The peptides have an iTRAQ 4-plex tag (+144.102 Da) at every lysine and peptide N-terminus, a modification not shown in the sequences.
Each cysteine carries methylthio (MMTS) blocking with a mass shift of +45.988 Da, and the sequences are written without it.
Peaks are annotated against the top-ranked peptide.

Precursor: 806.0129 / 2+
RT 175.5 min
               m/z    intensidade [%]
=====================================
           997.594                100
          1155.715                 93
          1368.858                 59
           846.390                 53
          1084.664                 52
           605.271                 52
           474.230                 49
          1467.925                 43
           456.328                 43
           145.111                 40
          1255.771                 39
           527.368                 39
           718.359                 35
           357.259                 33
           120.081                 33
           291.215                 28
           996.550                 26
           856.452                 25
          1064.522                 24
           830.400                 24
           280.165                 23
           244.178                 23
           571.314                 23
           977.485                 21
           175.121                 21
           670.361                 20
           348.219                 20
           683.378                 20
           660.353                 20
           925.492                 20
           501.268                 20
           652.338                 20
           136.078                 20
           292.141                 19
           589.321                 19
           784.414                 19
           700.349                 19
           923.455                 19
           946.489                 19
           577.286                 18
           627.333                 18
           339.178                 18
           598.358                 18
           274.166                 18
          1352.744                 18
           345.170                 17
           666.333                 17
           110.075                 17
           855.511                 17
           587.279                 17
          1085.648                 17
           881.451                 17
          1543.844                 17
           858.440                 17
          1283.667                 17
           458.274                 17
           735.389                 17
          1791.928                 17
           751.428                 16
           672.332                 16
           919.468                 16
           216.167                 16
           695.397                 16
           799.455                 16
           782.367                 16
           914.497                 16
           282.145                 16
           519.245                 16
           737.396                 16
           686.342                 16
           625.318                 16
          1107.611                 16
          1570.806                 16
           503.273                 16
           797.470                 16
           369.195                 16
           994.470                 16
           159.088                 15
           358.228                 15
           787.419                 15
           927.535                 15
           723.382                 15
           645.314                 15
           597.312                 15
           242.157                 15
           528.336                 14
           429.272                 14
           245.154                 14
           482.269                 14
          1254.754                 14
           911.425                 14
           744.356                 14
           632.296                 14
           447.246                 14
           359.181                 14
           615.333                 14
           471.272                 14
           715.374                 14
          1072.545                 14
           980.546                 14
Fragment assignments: whole tag = 145.11, y1 = 175.12, b1 = 244.18, b2 = 357.26, b3 = 456.33, b4 = 527.37, y10 = 1084.66, y11 = 1155.72, y12 = 1254.75
Match: VIVASPTTLIALLR (confidence 90%)
PTMs: only the fixed ones
Theoretical neutral mass: 1610.0253 Da
Matched intensity: 16%
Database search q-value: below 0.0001
Observed mass: 1610.011 Da

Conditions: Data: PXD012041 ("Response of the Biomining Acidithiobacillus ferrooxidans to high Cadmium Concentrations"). This one is from Acidithiobacillus ferrooxidans ATCC 53993. Sample details: strain: ATCC 53993; material: cells; itraq mix: control (114), adapted to 100 mM CdSO4 (115), 60 min shock in 75 mM CdSO4 (116). Proteolysis was carried out with trypsin. Data were collected on TripleTOF 5600.